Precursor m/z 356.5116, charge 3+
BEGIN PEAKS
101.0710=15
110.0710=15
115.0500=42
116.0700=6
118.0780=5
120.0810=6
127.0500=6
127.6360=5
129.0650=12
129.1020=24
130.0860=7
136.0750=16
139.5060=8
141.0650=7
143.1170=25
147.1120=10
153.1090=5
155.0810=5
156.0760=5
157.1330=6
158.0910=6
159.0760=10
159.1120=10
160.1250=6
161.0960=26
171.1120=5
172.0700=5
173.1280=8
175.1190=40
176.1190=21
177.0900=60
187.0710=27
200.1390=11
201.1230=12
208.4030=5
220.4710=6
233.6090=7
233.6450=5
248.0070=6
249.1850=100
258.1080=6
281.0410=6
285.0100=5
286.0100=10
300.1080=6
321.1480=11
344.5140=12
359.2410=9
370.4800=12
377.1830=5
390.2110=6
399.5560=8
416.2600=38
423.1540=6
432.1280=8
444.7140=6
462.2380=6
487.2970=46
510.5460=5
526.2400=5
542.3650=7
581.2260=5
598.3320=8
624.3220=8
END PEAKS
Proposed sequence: EQHEGAQIR
Conf.: 0.80
Annotated peaks:
ion	m/z
y4	487.2970
y1	175.1190
y3	416.2600
imm. Q	101.0710
imm. H	110.0710
y1-17	158.0910
b2	258.1080
b5	581.2260

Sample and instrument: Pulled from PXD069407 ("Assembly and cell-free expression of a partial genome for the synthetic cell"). Sample details: material: cell-free expression reaction (PURE system); time: 16 h at 37 °C; extract: tryptic digest. Digested with trypsin. The instrument used was Q Exactive.